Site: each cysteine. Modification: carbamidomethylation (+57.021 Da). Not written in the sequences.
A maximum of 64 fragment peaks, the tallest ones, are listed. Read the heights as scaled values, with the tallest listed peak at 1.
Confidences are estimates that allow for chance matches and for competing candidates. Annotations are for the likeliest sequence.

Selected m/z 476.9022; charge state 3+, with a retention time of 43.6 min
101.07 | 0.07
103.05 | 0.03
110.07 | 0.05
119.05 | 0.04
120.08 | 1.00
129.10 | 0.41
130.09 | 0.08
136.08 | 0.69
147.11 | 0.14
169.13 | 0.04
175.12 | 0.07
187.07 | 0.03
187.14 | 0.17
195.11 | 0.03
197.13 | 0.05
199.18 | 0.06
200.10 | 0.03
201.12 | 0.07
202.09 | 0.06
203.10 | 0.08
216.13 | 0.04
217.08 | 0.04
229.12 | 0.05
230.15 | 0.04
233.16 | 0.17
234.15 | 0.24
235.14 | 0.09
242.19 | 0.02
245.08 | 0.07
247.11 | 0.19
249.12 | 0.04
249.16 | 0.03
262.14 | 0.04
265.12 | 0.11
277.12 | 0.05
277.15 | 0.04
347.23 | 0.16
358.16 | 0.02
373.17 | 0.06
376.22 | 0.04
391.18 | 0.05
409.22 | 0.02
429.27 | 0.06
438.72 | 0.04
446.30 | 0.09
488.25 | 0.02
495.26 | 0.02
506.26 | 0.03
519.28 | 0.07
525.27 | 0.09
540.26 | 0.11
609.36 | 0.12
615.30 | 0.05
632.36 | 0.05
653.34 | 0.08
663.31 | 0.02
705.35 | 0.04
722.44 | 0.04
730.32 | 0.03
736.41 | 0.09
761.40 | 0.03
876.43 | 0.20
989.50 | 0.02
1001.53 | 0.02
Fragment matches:
ion	m/z
y1 +K	147.11
y2 +D	262.14
y3 +E	391.18
y4 +K	519.28
y5 +L	632.36
y6 +E	761.40
y7 +D	876.43
y7(2+)	438.72
y8(2+) +I	495.26
y1-H2O	129.10
y1-NH3	130.09
y3-H2O	373.17
a2	265.12
ID-CO internal	201.12
DE-CO internal	217.08
ID internal	229.12
LK internal	242.19
DE internal	245.08
IDE internal	358.16
F immonium	120.08
Y immonium	136.08
Match: EYFIDELKEDK
Reliability: high
Mods: none; Monoisotopic mass: 1427.6820 Da; Error: +1.9 ppm; Backbone bonds with an ion: 8 of 10; Protein match: Trigger factor (tig, S5ZTX2); Observed mass: 1427.685 Da; Order not fixed by the main ion series: E1-F3

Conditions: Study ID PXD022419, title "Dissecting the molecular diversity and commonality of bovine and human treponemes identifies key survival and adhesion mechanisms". Experimental condition: organism: Treponema pedis; material: cell pellet. The digestion used trypsin. The spectra were recorded on Q Exactive.